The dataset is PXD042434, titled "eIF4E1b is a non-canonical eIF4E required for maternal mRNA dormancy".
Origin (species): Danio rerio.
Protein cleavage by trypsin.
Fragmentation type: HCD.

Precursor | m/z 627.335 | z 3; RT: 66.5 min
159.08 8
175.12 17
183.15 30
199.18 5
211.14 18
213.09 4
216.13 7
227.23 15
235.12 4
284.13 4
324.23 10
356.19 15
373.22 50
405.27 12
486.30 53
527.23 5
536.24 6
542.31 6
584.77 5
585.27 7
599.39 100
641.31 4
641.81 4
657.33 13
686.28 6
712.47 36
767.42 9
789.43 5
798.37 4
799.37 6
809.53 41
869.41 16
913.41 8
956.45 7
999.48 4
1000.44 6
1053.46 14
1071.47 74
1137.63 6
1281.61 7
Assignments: 159.08 b2, 175.12 y1, 183.15 int(PL-CO), 211.14 int(PL), 213.09 int(DP), 324.23 int(PLL), 356.19 y3-NH3, 373.22 y3, 405.27 y7++, 486.30 y4, 527.23 b10-H2O++, 536.24 b10++, 542.31 b5, 584.77 b11++, 585.27 b11++ isotope, 599.39 y5, 641.31 b12++, 641.81 b12++ isotope, 657.33 b6, 712.47 y6, 809.53 y7, 869.41 b8, 956.45 b9, 1053.46 b10-H2O, 1071.47 b10, 1281.61 b12
Candidates:
1. ASNLRDPDSDPLLIPTR | 99%
Mods: none | Monoisotopic mass: 1878.9799 Da | Explained intensity: 87% | Backbone bonds with an ion: 11 of 16 | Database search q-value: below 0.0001 | Species: Danio rerio